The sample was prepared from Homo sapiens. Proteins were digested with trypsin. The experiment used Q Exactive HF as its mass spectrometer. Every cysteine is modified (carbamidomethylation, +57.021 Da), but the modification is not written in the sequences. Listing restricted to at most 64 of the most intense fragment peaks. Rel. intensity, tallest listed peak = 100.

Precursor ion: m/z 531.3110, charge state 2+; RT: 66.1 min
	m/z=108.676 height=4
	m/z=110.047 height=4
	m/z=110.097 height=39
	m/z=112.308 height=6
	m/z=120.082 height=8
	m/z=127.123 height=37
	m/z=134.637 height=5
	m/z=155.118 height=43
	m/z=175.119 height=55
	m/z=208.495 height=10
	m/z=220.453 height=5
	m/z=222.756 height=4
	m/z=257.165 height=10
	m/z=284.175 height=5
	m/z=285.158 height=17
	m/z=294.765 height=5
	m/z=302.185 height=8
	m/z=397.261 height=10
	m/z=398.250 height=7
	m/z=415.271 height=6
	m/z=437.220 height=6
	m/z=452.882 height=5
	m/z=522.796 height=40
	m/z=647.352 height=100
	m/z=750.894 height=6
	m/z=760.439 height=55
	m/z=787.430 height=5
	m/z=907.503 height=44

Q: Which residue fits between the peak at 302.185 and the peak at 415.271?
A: They sit 113.086 apart, and that matches leucine or isoleucine (L/I) (residue mass 113.084).

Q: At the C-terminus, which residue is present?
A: The residue is arginine (R).

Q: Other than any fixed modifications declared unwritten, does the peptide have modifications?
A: Yes, the following: an acetaldehyde adduct on the N-terminus.

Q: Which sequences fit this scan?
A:
#1 [+26.0157]-KFLPLFDR | highly likely, 90%

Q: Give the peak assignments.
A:
y1: 175.119
y5: 647.352
y6: 760.439
y7: 907.503
b1: 155.118
b2: 302.185
b3: 415.271
b2-H2O: 284.175
b2-NH3: 285.158
b3-H2O: 397.261
a1: 127.123
p-NH3 2+: 522.796
F immonium: 120.082

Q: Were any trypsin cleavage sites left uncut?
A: Yes; the enzyme missed 1, after K1.